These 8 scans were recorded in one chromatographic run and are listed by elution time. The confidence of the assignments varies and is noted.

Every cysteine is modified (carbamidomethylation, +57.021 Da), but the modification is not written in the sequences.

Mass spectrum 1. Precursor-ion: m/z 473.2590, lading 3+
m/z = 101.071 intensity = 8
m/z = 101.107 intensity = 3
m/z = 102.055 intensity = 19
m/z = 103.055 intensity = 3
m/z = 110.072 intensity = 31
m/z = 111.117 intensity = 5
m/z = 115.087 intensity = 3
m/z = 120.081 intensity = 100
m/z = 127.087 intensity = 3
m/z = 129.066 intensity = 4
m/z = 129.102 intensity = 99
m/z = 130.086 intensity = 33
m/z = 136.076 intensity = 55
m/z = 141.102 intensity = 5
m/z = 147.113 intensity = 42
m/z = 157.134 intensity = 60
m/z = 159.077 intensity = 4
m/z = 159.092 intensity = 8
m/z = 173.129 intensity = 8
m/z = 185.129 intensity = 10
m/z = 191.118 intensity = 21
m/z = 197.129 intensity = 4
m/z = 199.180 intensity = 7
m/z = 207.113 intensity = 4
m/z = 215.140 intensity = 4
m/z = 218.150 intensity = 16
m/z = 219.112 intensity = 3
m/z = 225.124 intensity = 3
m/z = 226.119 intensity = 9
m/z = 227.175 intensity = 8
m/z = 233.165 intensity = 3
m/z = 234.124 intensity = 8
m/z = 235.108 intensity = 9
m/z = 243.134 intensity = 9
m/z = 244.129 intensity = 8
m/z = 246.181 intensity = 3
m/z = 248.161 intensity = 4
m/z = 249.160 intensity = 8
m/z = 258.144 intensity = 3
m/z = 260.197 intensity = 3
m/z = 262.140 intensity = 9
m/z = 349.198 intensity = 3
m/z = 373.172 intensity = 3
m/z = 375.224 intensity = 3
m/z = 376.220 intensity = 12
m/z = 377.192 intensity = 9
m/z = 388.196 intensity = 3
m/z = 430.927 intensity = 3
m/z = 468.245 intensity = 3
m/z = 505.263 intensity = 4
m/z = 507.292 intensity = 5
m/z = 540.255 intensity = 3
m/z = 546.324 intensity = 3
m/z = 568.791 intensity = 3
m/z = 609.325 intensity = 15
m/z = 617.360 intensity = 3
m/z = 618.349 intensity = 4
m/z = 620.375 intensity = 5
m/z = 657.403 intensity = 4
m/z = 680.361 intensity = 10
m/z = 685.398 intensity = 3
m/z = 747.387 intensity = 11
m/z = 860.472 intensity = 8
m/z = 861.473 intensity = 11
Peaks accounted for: 147.113 -> y(1) +K | 218.150 -> y(2) +A | 376.220 -> y(4) +SA | 505.263 -> y(5) +E | 618.349 -> y(6) +L | 747.387 -> y(7) +E | 860.472 -> y(8) +L | 185.129 -> b(2) +AL | 129.102 -> y(1)-H2O | 130.086 -> y(1)-NH3 | 244.129 -> y(5)-H2O(2+) | 157.134 -> a(2) | 373.172 -> int(EDK) | 101.107 -> imm. K | 102.055 -> imm. E | 861.473 -> y(8) iso1
Candidate: ALEDKLELESAAK picked at isotope +1 (very high, 99%)
Molecular formula: C61H105N15O23
Share of listed intensity explained: 44%
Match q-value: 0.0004
Observed mass: 1416.755 Da (M+1 peak)
Stretches of unproven order: A1-L2, E3-K5, S10-A11

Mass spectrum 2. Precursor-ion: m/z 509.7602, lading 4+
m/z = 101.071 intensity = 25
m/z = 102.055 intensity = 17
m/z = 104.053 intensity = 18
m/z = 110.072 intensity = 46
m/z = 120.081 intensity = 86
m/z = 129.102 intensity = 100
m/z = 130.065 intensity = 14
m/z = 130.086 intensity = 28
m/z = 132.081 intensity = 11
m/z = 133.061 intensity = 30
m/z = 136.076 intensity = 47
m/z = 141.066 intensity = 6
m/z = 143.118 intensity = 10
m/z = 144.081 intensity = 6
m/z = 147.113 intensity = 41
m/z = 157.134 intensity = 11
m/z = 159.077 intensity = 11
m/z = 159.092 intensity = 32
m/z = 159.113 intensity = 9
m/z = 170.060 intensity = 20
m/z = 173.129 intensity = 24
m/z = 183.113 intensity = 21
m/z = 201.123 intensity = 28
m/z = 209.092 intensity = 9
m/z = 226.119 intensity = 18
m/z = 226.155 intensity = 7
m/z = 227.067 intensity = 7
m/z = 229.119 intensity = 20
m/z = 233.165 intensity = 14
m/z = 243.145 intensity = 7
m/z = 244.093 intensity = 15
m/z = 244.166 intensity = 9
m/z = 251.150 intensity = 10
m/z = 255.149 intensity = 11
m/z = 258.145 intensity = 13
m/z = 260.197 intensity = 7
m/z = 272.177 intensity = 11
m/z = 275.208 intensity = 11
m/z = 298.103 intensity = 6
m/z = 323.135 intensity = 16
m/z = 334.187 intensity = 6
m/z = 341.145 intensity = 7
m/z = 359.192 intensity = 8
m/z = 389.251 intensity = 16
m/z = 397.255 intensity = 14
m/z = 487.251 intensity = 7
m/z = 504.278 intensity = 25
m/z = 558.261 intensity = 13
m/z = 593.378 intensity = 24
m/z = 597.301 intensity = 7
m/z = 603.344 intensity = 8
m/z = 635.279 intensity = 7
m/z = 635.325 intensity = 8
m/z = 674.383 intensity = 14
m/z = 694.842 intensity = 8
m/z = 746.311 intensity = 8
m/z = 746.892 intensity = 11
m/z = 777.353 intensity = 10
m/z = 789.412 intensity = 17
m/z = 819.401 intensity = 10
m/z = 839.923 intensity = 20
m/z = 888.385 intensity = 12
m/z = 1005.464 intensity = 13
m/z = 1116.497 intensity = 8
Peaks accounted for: 147.113 -> y(1) +K | 275.208 -> y(2) +K | 389.251 -> y(3) +N | 504.278 -> y(4) +D | 603.344 -> y(5) +V | 674.383 -> y(6) +A | 789.412 -> y(7) +D | 746.892 -> y(13)(2+) | 839.923 -> y(15)(2+) +GE | 229.119 -> b(2) +LD | 129.102 -> y(1)-H2O | 130.086 -> y(1)-NH3 | 487.251 -> y(4)-NH3 | 1116.497 -> b(10)-NH3 | 558.261 -> b(10)-H2O(2+) | 201.123 -> a(2) | 101.071 -> imm. Q | 102.055 -> imm. E | 136.076 -> imm. Y
Candidate: LDQGEYERAAIDAVDNKK picked at isotope +1 (very high, 99%)
Molecular formula: C86H139N25O32
Share of listed intensity explained: 41%
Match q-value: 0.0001
Observed mass: 2035.012 Da (M+1 peak)
Stretches of unproven order: L1-D2, G4-E5, Y6-I11

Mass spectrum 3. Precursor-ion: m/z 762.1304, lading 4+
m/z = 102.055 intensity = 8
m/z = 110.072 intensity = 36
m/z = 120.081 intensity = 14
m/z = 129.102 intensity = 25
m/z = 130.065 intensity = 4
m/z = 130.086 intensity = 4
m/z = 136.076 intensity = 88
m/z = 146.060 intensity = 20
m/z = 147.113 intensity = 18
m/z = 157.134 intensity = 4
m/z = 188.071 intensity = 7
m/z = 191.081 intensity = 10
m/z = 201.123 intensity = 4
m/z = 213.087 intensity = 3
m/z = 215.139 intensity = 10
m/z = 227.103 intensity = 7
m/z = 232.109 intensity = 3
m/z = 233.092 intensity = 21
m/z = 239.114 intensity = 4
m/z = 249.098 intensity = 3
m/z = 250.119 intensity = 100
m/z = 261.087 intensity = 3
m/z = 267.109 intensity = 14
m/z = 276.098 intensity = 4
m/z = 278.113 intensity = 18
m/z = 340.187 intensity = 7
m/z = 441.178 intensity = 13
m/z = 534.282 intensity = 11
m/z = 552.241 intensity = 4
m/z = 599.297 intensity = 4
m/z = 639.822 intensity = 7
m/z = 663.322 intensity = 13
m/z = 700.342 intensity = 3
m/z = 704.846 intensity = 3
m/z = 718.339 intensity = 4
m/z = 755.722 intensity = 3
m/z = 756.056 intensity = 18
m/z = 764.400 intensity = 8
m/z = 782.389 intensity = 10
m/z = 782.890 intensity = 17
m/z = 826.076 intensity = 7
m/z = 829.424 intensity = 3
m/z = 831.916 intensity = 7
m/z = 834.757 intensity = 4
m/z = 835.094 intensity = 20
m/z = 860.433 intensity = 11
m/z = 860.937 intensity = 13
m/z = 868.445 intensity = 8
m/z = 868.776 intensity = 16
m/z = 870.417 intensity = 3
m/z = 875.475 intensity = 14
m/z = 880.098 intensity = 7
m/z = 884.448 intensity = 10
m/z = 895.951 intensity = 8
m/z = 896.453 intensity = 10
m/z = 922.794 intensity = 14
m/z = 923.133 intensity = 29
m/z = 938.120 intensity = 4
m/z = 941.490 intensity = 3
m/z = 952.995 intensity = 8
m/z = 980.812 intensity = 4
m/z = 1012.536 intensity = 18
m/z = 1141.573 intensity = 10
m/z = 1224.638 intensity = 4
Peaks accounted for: 147.113 -> y(1) +K | 534.282 -> y(4) +CAR | 663.322 -> y(5) +E | 875.475 -> y(7) +LV | 1012.536 -> y(8) +H | 1141.573 -> y(9) +E | 639.822 -> y(10)(2+) +H | 782.389 -> y(13)(2+) +GVE | 831.916 -> y(14)(2+) +V | 860.433 -> y(15)(2+) +G | 895.951 -> y(16)(2+) +A | 834.757 -> y(22)(3+) | 868.445 -> y(23)(3+) +T | 922.794 -> y(24)(3+) +Y | 278.113 -> b(2) +NY | 441.178 -> b(3) +Y | 129.102 -> y(1)-H2O | 130.086 -> y(1)-NH3 | 261.087 -> b(2)-NH3 | 250.119 -> a(2) | 213.087 -> int(PD) | 239.114 -> int(EH-CO) | 249.098 -> int(EH-H2O) | 267.109 -> int(EH) | 599.297 -> int(PDRMV) | 102.055 -> imm. E | 110.072 -> imm. H | 136.076 -> imm. Y | 782.890 -> y(13)(2+) iso1 | 835.094 -> y(22)(3+) iso1 | 860.937 -> y(15)(2+) iso1 | 868.776 -> y(23)(3+) iso1 | 896.453 -> y(16)(2+) iso1 | 923.133 -> y(24)(3+) iso1
Candidate: NYYTPDRMVLAGVGVEHEHLVECARK picked at isotope +2 (very high, 99%)
Molecular formula: C132H207N39O40S2
Share of listed intensity explained: 73%
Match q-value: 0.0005
Observed mass: 3044.492 Da (M+2 peak)
Stretches of unproven order: N1-Y2, P5-L10, G14-E16, L20-V21, C23-R25

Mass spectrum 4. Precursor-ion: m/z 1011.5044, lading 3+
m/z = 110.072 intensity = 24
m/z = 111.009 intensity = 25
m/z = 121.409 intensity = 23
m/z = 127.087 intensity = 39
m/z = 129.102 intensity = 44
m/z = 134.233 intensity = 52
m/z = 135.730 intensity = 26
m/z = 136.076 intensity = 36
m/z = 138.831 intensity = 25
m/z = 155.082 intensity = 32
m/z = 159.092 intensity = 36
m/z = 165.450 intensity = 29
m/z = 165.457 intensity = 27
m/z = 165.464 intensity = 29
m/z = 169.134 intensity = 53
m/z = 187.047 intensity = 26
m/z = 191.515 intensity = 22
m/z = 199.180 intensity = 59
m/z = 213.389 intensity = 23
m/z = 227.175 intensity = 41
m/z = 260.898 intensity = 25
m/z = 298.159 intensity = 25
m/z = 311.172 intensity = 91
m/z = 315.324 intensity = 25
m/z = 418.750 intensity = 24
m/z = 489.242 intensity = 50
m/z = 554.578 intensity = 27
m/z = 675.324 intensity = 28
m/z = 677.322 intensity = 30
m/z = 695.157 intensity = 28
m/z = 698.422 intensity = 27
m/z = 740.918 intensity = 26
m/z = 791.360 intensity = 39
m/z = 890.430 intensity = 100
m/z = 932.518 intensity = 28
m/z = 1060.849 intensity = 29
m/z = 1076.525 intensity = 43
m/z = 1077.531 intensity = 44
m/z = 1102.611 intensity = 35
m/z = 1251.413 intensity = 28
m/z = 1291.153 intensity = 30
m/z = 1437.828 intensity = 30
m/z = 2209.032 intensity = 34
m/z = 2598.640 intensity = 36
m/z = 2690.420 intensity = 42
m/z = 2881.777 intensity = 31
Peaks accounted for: 489.242 -> y(6) | 677.322 -> y(8) +ST | 791.360 -> y(9) +N | 890.430 -> y(10) +V | 1076.525 -> y(12) +SV | 227.175 -> b(2) +LL | 129.102 -> y(1)-H2O | 199.180 -> a(2) | 311.172 -> int(PVN) | 1077.531 -> y(12) iso1
Candidate: LLEGEESRLSGDGMGPVNISVVNSTGGNGGK picked at isotope +2 (low, 60%)
Observed mass: 3031.491 Da (M+2 peak)

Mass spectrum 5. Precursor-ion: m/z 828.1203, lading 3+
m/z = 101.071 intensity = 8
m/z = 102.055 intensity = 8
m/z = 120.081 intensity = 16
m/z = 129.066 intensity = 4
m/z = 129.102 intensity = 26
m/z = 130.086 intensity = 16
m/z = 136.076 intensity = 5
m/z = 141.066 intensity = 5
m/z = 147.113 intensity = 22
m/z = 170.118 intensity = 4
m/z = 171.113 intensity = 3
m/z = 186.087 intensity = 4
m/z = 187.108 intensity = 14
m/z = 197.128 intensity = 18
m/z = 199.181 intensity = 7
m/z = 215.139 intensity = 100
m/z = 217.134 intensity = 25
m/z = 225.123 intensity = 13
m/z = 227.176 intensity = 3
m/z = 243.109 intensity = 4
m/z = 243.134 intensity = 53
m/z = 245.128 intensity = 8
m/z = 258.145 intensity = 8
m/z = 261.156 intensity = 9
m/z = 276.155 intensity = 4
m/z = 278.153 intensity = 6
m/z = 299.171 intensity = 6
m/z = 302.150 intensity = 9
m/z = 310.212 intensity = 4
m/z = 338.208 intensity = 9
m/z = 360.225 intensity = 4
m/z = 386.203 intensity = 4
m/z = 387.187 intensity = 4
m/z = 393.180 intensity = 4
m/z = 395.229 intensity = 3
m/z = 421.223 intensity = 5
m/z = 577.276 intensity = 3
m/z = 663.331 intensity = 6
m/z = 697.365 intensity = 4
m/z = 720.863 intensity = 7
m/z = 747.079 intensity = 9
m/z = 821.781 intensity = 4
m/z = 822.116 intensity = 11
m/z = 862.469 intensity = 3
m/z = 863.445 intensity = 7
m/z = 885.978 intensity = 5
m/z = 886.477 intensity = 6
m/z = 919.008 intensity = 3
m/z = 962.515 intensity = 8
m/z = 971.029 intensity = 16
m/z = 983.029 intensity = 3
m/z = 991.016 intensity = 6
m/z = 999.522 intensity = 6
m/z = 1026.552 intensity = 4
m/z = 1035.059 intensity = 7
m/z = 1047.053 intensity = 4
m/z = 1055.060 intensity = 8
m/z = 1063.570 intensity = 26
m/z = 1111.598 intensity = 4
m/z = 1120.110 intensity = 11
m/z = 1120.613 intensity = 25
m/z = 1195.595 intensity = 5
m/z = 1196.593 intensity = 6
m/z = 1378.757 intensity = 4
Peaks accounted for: 147.113 -> y(1) +K | 276.155 -> y(2) +E | 885.978 -> y(14)(2+) | 971.029 -> y(16)(2+) +GL | 1035.059 -> y(17)(2+) +Q | 1063.570 -> y(18)(2+) +G | 1120.110 -> y(19)(2+) +L | 747.079 -> y(19)(3+) | 243.134 -> b(2) +EL | 129.102 -> y(1)-H2O | 130.086 -> y(1)-NH3 | 258.145 -> y(2)-H2O | 386.203 -> y(3)-H2O | 387.187 -> y(3)-NH3 | 962.515 -> y(16)-NH3(2+) | 1026.552 -> y(17)-NH3(2+) | 1055.060 -> y(18)-NH3(2+) | 1111.598 -> y(19)-NH3(2+) | 225.123 -> b(2)-H2O | 338.208 -> b(3)-H2O | 395.229 -> b(4)-H2O | 102.055 -> a(1) | 215.139 -> a(2) | 821.781 -> precursor-H2O(3+) | 822.116 -> precursor-NH3(3+) | 171.113 -> int(LG) | 186.087 -> int(GQ) | 199.181 -> int(LL-CO) | 227.176 -> int(LL) | 243.109 -> int(NQ) | 299.171 -> int(LGQ) | 101.071 -> imm. Q | 886.477 -> y(14)(2+) iso1 | 1120.613 -> y(19)(2+) iso1
Candidate: ELLGQGLLLRSLQERNQEQEK picked at isotope +1 (high, 90%)
Molecular formula: C105H181N33O36
Share of listed intensity explained: 69%
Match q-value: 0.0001
Observed mass: 2481.339 Da (M+1 peak)
Stretches of unproven order: E1-L2, G6-L7, L8-Q19

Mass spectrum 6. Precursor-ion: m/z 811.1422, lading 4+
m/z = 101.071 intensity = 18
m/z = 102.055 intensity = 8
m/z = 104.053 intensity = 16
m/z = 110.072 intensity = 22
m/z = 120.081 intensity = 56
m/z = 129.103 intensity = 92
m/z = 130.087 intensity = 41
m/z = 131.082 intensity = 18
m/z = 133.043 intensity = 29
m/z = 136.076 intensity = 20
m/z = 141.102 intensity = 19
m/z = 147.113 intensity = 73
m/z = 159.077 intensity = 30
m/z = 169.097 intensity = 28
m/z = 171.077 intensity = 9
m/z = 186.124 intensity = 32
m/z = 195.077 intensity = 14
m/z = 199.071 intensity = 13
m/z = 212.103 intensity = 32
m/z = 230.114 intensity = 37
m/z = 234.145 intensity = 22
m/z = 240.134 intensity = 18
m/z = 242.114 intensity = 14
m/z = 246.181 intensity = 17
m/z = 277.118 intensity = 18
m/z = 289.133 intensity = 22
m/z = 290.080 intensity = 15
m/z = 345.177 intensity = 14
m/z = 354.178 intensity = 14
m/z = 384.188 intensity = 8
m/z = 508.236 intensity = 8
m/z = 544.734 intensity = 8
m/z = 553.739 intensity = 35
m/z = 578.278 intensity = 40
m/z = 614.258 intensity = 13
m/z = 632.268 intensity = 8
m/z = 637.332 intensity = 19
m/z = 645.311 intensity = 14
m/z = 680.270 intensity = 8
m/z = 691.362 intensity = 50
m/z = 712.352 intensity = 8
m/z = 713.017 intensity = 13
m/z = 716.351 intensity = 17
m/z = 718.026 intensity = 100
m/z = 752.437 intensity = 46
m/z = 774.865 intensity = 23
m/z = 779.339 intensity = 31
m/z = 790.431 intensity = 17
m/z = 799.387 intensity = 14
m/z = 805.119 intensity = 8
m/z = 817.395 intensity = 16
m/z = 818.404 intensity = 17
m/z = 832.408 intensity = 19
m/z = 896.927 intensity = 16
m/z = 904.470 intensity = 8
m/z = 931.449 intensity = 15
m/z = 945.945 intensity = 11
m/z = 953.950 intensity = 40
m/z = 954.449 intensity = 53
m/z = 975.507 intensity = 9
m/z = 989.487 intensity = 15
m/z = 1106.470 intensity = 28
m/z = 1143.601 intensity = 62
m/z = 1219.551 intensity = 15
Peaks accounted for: 147.113 -> y(1) +K | 234.145 -> y(2) +S | 578.278 -> y(5) +SQE | 691.362 -> y(6) +L | 790.431 -> y(7) +V | 904.470 -> y(8) +N | 975.507 -> y(9) +A | 1143.601 -> y(11) +PA | 716.351 -> b(7) | 817.395 -> b(8) +T | 1106.470 -> b(10) +CE | 553.739 -> b(10)(2+) | 1219.551 -> b(11) +L | 129.103 -> y(1)-H2O | 130.087 -> y(1)-NH3 | 345.177 -> y(3)-H2O | 799.387 -> b(8)-H2O | 544.734 -> b(10)-H2O(2+) | 240.134 -> int(PAA) | 354.178 -> int(PAAN) | 101.071 -> imm. Q | 102.055 -> imm. E | 104.053 -> imm. M | 120.081 -> imm. F | 133.043 -> imm. C(cam) | 818.404 -> b(8) iso1
Candidate: LGMRGSNTCELVFEDCKVPAANVLSQESK picked at isotope +2 (high, 90%)
Molecular formula: C135H223N39O47S3
Share of listed intensity explained: 47%
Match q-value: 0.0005
Observed mass: 3240.540 Da (M+2 peak)
Stretches of unproven order: L1-N7, C9-E10, V12-V18, P19-A20, S25-E27

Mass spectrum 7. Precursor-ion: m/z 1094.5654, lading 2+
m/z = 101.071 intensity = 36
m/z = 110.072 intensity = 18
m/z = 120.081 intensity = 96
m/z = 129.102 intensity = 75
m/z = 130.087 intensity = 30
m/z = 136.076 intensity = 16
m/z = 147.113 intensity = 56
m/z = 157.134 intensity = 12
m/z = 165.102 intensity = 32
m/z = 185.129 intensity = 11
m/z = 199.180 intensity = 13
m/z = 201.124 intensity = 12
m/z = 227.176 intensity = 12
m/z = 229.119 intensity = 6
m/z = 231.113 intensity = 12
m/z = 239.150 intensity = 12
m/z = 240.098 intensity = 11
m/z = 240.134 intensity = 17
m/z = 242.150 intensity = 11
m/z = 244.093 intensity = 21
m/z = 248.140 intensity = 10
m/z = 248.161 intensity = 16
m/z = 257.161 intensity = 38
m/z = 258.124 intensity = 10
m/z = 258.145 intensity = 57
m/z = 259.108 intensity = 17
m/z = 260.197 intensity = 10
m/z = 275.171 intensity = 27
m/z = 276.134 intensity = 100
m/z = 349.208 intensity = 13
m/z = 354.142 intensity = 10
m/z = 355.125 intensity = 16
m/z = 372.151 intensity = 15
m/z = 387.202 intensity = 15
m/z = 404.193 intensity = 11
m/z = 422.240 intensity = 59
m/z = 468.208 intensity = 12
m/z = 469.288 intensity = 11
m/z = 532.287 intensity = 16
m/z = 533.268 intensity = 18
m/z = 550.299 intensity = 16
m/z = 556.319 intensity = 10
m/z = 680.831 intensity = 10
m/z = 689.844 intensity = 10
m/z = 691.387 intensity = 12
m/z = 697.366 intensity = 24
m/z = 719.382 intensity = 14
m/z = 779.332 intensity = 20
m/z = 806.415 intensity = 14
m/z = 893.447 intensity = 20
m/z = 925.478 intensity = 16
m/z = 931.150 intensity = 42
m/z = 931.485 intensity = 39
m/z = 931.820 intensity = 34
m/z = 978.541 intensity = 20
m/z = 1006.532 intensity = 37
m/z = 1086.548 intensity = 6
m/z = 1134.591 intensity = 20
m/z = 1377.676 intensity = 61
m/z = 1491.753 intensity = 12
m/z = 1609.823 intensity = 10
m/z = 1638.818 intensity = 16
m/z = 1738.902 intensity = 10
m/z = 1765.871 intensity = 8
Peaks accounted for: 147.113 -> y(1) +K | 275.171 -> y(2) +Q | 422.240 -> y(3) +F | 550.299 -> y(4) +Q | 697.366 -> y(5) +F | 925.478 -> y(7) +DI | 185.129 -> b(2) +AL | 469.288 -> b(4) +QR | 556.319 -> b(5) +S | 719.382 -> b(6) +Y | 806.415 -> b(7) +S | 893.447 -> b(8) +S | 1006.532 -> b(9) +L | 1134.591 -> b(10) +Q | 1377.676 -> b(12) +QD | 1765.871 -> b(15) +IFQ | 129.102 -> y(1)-H2O | 130.087 -> y(1)-NH3 | 257.161 -> y(2)-H2O | 258.145 -> y(2)-NH3 | 532.287 -> y(4)-H2O | 533.268 -> y(4)-NH3 | 680.831 -> b(12)-NH3(2+) | 157.134 -> a(2) | 691.387 -> a(6) | 978.541 -> a(9) | 201.124 -> int(SL) | 229.119 -> int(DI) | 242.150 -> int(LQ) | 244.093 -> int(QD) | 248.140 -> int(FQ-CO) | 276.134 -> int(FQ) | 372.151 -> int(QQD) | 404.193 -> int(QFQ) | 101.071 -> imm. Q | 120.081 -> imm. F | 136.076 -> imm. Y
Candidate: ALQRSYSSLQQDIFQFQK picked at isotope +1 (very high, 99%)
Molecular formula: C98H151N27O30
Share of listed intensity explained: 70%
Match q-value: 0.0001
Observed mass: 2187.116 Da (M+1 peak)
Stretches of unproven order: A1-L2, Q3-R4

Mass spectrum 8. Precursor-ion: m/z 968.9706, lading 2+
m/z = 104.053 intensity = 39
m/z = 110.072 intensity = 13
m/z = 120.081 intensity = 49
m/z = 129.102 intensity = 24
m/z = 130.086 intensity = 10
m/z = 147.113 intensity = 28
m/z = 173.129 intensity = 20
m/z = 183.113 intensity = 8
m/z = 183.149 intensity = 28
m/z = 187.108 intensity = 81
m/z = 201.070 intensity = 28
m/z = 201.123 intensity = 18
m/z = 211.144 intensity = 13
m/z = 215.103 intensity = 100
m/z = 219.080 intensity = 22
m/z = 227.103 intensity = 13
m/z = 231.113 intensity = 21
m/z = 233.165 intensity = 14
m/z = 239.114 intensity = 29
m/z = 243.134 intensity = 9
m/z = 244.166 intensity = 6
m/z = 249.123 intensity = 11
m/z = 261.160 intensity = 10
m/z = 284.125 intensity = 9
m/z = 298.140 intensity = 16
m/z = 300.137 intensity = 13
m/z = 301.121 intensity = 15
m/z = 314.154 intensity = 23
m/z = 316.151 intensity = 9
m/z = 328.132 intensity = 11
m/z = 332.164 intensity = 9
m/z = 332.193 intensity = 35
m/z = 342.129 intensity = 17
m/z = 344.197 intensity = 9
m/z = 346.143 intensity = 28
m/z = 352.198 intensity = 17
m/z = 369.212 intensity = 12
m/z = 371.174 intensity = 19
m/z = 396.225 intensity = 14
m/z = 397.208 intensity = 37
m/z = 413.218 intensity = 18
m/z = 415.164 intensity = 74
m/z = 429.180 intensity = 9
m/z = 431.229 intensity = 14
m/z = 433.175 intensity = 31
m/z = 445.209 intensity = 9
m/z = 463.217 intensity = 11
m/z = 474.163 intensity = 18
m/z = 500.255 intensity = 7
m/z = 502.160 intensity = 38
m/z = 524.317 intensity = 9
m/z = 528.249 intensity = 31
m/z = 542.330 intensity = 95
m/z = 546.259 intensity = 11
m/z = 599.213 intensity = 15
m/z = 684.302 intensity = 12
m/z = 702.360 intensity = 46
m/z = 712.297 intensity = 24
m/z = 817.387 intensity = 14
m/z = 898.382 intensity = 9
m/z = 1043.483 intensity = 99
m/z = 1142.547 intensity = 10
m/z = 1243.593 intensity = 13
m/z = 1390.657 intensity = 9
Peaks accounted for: 147.113 -> y(1) +K | 332.193 -> y(3) +GQ | 542.330 -> y(5) +PI | 702.360 -> y(6) +C | 817.387 -> y(7) +D | 1043.483 -> y(9) +PE | 1142.547 -> y(10) +V | 1243.593 -> y(11) +T | 1390.657 -> y(12) +F | 215.103 -> b(2) +DV | 346.143 -> b(3) +M | 433.175 -> b(4) +S | 546.259 -> b(5) +L | 129.102 -> y(1)-H2O | 130.086 -> y(1)-NH3 | 328.132 -> b(3)-H2O | 415.164 -> b(4)-H2O | 528.249 -> b(5)-H2O | 187.108 -> a(2) | 173.129 -> int(SL-CO) | 183.113 -> int(SL-H2O) | 183.149 -> int(PI-CO) | 201.070 -> int(MS-H2O) | 201.123 -> int(SL) | 211.144 -> int(PI) | 219.080 -> int(MS) | 227.103 -> int(PE) | 231.113 -> int(FT-H2O) | 233.165 -> int(LF-CO) | 249.123 -> int(FT) | 261.160 -> int(LF) | 314.154 -> int(MSL-H2O) | 332.164 -> int(MSL) | 342.129 -> int(PED) | 371.174 -> int(CPI) | 396.225 -> int(PIGQ) | 431.229 -> int(VMSL) | 502.160 -> int(PEDC) | 599.213 -> int(PEDCP) | 712.297 -> int(PEDCPI) | 104.053 -> imm. M | 120.081 -> imm. F
Candidate: DVMSLFTVPEDCPIGQK picked at isotope +1 (high, 90%)
Molecular formula: C84H134N20O28S2
Share of listed intensity explained: 81%
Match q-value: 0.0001
Observed mass: 1935.927 Da (M+1 peak)
Stretches of unproven order: D1-V2, P9-E10, P13-I14, G15-Q16

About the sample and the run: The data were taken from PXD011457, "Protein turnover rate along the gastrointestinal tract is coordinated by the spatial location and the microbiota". The sample is from Mus musculus. Conditions of this sample: fraction: SAX fraction pH 3. The enzyme used for digestion was trypsin. Fragmentation | HCD.